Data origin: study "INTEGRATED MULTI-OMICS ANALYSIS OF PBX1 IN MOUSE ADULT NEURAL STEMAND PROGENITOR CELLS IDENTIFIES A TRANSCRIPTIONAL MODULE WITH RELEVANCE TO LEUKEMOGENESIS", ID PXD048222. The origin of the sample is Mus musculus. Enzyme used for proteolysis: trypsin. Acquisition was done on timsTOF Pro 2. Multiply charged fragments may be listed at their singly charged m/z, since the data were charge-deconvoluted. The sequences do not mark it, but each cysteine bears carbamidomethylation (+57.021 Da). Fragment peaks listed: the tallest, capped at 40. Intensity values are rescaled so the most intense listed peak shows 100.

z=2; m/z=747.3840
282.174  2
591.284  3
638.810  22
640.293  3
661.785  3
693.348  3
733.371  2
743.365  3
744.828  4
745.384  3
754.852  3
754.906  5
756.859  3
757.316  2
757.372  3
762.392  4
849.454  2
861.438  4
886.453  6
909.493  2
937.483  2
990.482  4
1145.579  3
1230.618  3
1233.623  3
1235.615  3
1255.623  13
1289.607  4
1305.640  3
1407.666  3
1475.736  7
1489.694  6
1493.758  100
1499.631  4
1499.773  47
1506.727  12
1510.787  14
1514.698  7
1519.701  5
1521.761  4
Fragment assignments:
861.438  y8+
990.482  y9+
1233.623  y12+
1493.758  precursor+
Leading candidate: FLGSVENQQGSLSK
Certainty: 0.60
Runners-up: none of these (0.40)